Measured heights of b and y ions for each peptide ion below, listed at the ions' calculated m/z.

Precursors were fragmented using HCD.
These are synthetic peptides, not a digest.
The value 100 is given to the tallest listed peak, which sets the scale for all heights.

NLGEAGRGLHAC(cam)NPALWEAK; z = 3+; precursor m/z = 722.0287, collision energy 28
- 147.113; 13 "y1"
- 218.150; 29 "y2"
- 228.134; 22 "b2"
- 285.156; 2 "b3"
- 347.193; 6 "y3"
- 503.265; 18 "b10++"
- 533.272; 12 "y4"
- 538.783; 13 "b11++"
- 618.799; 11 "b12++"
- 648.811; 8 "y11++"
- 675.820; 28 "b13++"
- 759.865; 24 "b15++"
- 814.446; 22 "y7"
- 816.407; 27 "b16++"
- 840.425; 7 "y15++"
- 868.464; 11 "b9"
- 875.944; 20 "y16++"
- 909.447; 16 "b17++"
- 928.489; 11 "y8"
- 940.465; 12 "y17++"
- 968.976; 100 "y18++"
- 973.968; 23 "b18++"
- 1005.522; 10 "b10"
- 1009.487; 10 "b19++"
- 1025.518; 2 "y19++"
- 1088.519; 12 "y9"
- 1159.556; 12 "y10"

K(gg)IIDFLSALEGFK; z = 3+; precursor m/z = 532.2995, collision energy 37
- 147.113; 14 "y1"
- 294.181; 12 "y2"
- 297.168; 2 "y5++"
- 351.203; 41 "y3"
- 356.229; 10 "b2"
- 466.266; 1 "b7++"
- 469.313; 9 "b3"
- 480.245; 36 "y4"
- 584.340; 26 "b4"
- 593.329; 43 "y5"
- 664.366; 31 "y6"
- 731.409; 65 "b5"
- 751.398; 100 "y7"
- 844.493; 8 "b6"
- 864.483; 6 "y8"
- 931.525; 2 "b7"
- 1002.562; 2 "b8"

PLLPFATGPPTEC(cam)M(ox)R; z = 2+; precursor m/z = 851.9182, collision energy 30
- 175.119; 2 "y1"
- 211.144; 100 "b2"
- 324.228; 35 "b3"
- 421.281; 4 "b4"
- 453.694; 6 "y7++"
- 482.185; 4 "y3"
- 568.247; 2 "y10++"
- 568.349; 3 "b5"
- 611.228; 1 "y4"
- 639.386; 7 "b6"
- 641.781; 2 "y11++"
- 690.308; 50 "y12++"
- 740.434; 3 "b7"
- 746.850; 15 "y13++"
- 797.456; 3 "b8"
- 809.328; 4 "y6"
- 906.381; 32 "y7"
- 963.402; 28 "y8"
- 1064.450; 25 "y9"
- 1135.487; 14 "y10"
- 1282.555; 6 "y11"
- 1379.608; 44 "y12"
- 1492.692; 2 "y13"

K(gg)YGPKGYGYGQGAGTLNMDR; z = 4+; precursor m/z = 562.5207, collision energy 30
- 136.074; 27 "imm. Y"
- 175.119; 19 "y1"
- 290.146; 11 "y2"
- 324.660; 4 "y5++"
- 406.208; 12 "b2"
- 421.186; 22 "y3"
- 457.554; 7 "b12+++"
- 463.230; 4 "b3"
- 483.246; 10 "b8++"
- 500.241; 3 "b14+++"
- 533.923; 3 "b15+++"
- 535.229; 100 "y4"
- 560.283; 5 "b4"
- 564.777; 19 "b9++"
- 593.288; 20 "b10++"
- 648.313; 47 "y5"
- 657.317; 20 "b11++"
- 685.828; 55 "b12++"
- 688.378; 5 "b5"
- 721.347; 20 "b13++"
- 745.399; 6 "b6"
- 749.361; 17 "y6"
- 749.857; 13 "b14++"
- 800.381; 6 "b15++"
- 806.383; 54 "y7"
- 877.420; 6 "y8"
- 934.441; 11 "y9"
- 965.484; 5 "b8"
- 1128.547; 5 "b9"
- 1185.569; 6 "b10"

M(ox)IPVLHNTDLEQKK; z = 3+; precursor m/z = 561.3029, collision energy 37
- 147.113; 88 "y1"
- 261.127; 50 "b2"
- 275.208; 62 "y2"
- 403.266; 31 "y3"
- 532.309; 25 "y4"
- 556.788; 100 "y9++"
- 570.332; 12 "b5"
- 613.330; 56 "y10++"
- 645.393; 44 "y5"
- 662.865; 19 "y11++"
- 711.391; 94 "y12++"
- 760.420; 25 "y6"
- 861.468; 50 "y7"
- 922.482; 6 "b8"
- 975.511; 94 "y8"
- 1112.569; 62 "y9"
- 1225.654; 25 "y10"

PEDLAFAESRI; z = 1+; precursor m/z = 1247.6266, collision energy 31
- 342.130; 24 "b3"
- 375.235; 43 "y3"
- 455.214; 8 "b4"
- 526.251; 14 "b5"
- 575.315; 7 "y5"
- 673.319; 8 "b6"
- 744.356; 6 "b7"
- 793.420; 24 "y7"
- 906.504; 100 "y8"
- 1021.531; 25 "y9"
- 1116.532; 13 "b10"

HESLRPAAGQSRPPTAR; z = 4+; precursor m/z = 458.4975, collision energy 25
- 430.894; 14 "b12+++"
- 522.294; 71 "y15+++"
- 565.308; 100 "y16+++"
- 604.828; 14 "y12++"

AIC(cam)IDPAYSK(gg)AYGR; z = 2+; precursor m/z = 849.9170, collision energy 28
- 175.119; 2 "y1"
- 185.128; 5 "b2"
- 232.140; 5 "y2"
- 345.159; 44 "b3"
- 395.204; 5 "y3"
- 458.243; 3 "b4"
- 466.241; 4 "y4"
- 563.786; 16 "y9++"
- 573.270; 8 "b5"
- 621.299; 6 "y10++"
- 677.841; 1 "y11++"
- 708.379; 3 "y5"
- 741.360; 2 "b7"
- 757.856; 16 "y12++"
- 795.411; 14 "y6"
- 814.398; 2 "y13++"
- 904.423; 2 "b8"
- 958.474; 11 "y7"
- 1029.511; 5 "y8"
- 1126.564; 100 "y9"
- 1241.591; 50 "y10"
- 1354.675; 17 "y11"
- 1514.706; 6 "y12"